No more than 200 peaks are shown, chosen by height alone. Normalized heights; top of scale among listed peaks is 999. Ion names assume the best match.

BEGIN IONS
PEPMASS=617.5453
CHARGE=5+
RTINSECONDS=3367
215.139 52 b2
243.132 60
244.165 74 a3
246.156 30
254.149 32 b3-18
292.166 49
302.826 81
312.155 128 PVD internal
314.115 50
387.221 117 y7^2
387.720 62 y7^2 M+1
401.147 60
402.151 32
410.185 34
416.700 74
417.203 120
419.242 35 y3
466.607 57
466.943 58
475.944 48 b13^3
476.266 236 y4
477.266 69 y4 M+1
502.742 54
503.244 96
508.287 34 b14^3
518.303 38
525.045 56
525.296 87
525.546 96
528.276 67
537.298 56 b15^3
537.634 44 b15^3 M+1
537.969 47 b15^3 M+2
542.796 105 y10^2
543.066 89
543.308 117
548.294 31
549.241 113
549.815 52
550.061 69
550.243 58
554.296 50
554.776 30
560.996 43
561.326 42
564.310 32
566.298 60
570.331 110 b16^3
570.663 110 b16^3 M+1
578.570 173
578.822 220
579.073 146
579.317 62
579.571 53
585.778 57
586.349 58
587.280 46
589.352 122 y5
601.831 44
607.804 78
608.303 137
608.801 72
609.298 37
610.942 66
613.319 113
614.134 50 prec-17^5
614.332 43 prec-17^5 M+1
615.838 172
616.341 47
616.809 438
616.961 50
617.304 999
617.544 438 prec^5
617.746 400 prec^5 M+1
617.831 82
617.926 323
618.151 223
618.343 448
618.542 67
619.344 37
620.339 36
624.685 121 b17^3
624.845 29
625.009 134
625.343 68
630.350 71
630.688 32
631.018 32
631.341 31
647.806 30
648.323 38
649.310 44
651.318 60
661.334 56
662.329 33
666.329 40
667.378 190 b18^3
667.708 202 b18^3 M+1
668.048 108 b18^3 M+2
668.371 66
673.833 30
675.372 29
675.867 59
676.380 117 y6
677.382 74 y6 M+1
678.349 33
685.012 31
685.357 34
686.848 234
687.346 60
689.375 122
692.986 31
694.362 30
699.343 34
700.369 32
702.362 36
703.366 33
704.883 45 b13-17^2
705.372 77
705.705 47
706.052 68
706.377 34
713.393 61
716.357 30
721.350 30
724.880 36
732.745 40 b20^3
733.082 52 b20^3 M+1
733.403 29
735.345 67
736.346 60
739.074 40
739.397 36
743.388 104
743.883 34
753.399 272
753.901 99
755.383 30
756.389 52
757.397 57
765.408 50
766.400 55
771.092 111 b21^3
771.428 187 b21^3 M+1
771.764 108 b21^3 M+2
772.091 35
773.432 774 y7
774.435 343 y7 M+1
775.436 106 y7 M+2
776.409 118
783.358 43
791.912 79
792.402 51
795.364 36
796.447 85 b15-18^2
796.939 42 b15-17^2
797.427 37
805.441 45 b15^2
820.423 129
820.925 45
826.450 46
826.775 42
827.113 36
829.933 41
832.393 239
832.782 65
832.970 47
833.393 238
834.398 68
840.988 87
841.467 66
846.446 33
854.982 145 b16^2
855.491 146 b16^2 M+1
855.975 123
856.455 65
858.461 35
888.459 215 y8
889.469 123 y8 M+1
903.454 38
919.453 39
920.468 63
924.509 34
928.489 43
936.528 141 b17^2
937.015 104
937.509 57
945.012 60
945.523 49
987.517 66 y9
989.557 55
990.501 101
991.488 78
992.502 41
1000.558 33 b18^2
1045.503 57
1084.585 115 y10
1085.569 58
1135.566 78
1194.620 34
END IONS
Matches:
- TLGLRRPVRGTSMPSVYKPVDPSLGLMR: 0.90
Mods: none
Formula: C135H231N41O37S2
Precursor error: +0.2 ppm
Share of listed intensity explained: 34%
Bonds covered: 14 of 27
Organism: Mus musculus

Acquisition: Organism of origin: Mus musculus. Sample details: strain: NRAS-mutated mouse melanoma cells; material: cultured melanoma cells; medium: HAM F-12 with 10% fetal bovine serum; extract: anti-ARAF immunoprecipitation, on-bead tryptic digest. Proteolytic enzyme: trypsin. MS/MS on Q Exactive HF-X, fragmentation by HCD.